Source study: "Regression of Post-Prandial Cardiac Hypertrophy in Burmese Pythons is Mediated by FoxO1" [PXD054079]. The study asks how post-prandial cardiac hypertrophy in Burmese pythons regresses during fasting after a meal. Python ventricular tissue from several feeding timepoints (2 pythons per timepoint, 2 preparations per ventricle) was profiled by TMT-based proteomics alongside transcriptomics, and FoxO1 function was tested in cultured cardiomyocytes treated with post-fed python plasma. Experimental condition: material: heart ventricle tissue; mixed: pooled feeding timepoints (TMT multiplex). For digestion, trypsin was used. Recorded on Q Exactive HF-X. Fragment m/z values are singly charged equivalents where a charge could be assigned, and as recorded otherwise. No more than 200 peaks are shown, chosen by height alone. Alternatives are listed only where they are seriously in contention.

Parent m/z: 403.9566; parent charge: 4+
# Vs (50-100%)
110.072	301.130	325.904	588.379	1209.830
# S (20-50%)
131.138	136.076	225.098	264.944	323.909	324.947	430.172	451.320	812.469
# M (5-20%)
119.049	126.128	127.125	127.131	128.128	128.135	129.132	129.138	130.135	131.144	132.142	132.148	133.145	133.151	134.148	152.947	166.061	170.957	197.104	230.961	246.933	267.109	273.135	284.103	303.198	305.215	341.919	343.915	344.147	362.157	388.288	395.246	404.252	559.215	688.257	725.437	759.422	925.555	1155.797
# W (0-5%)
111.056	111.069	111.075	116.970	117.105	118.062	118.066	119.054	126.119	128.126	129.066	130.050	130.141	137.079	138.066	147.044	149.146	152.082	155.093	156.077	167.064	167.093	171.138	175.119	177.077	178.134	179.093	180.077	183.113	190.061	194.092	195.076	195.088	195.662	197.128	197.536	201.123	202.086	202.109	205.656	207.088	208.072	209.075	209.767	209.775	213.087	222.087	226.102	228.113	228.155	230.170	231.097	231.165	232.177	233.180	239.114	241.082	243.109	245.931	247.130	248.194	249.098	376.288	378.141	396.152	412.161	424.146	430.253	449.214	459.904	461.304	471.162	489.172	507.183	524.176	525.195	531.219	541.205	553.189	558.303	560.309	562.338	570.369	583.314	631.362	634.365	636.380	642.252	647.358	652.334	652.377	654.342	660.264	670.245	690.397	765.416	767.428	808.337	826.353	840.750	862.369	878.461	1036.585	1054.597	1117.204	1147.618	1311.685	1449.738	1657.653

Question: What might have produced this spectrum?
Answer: YHEEEISHHK[TMTpro]
Confidence in the match: near certain, 99%
Could also be: n/a

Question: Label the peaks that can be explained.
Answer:
imm(H): 110.07
imm(H) 13C: 111.08
reporter: 126.12
reporter: 126.13
reporter: 127.13
reporter: 127.13
reporter: 128.13
reporter: 128.13
reporter: 128.14
reporter: 129.13
reporter: 129.14
reporter: 130.14
reporter: 130.14
reporter: 131.14
reporter: 131.14
reporter: 132.14
reporter: 132.15
reporter: 133.15
reporter: 133.15
reporter: 134.15
imm(Y): 136.08
imm(Y) 13C: 137.08
int. IS-H2O: 183.11
int. SH-CO: 197.10
int. IS: 201.12
int. SH-H2O: 207.09
int. SH: 225.10
int. SH 13C: 226.10
int. HE-CO: 239.11
int. HE-H2O: 249.10
int. HE: 267.11
a2+: 273.14
b2+: 301.13
tag ion: 305.22
int. SHH-H2O: 344.15
int. SHH: 362.16
int. HEE-H2O: 378.14
int. HEE: 396.15
b3-H2O+: 412.16
b3+: 430.17
y1+: 451.32
int. HEEE: 525.20
a4+: 531.22
b4-H2O+: 541.21
b4+: 559.22
y2-H2O+: 570.37
y7-H2O++: 583.31
y2+: 588.38
a5+: 660.26
b5-H2O+: 670.25
b5+: 688.26
y3+: 725.44
y4+: 812.47
y5+: 925.56
y6-H2O+: 1036.59
y6+: 1054.60
y9+: 1449.74

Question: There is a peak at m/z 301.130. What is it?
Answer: m/z 301.130 = b2+; the first 2 residues (YH), charge 1+.

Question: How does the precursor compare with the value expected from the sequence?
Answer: The calculated m/z comes out at 403.9564, for an error of +0.4 ppm.

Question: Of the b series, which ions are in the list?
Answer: b2, b3, b4 and b5.

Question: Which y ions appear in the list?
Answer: y1, y2, y3, y4, y5, y6 and y9.